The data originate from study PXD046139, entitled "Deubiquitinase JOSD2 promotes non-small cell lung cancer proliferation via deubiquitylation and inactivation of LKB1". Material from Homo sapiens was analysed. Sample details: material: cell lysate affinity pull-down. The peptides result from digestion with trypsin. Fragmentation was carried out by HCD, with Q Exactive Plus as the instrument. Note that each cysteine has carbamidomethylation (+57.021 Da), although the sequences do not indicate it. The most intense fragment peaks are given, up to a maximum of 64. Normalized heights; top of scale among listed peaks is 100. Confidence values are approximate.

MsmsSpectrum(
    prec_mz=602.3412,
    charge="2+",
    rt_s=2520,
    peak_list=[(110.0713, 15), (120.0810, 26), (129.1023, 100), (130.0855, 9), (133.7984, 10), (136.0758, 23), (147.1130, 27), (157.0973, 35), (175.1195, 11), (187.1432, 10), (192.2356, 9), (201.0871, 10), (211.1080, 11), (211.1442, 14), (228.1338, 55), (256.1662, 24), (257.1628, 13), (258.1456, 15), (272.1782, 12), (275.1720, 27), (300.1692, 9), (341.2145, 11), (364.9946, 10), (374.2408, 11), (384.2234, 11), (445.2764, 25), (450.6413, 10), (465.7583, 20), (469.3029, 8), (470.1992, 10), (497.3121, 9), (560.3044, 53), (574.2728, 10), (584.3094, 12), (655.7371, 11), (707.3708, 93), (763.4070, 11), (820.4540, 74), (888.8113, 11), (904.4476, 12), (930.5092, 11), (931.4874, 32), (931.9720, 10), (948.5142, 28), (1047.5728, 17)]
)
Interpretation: GVVQLFN[Deamidated]AVQK
Estimated confidence: 0.99
Other possibilities: none found
Molecular formula: C55H90N14O16 | Mass error: +1.6 ppm | Matched intensity: 70% | Bond coverage: 9 of 10 | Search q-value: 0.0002 | Taxon: Homo sapiens | Observed mass: 1202.668 Da
Matched peaks:
120.0810	imm. F
129.1023	a2
130.0855	y1-NH3
147.1130	y1
157.0973	b2
228.1338	int(VQ)
256.1662	b3
257.1628	y2-H2O
258.1456	y2-NH3
275.1720	y2
374.2408	y3
384.2234	b4
445.2764	y4
497.3121	b5
560.3044	y5
707.3708	y6
820.4540	y7
931.4874	y8-NH3
948.5142	y8
1047.5728	y9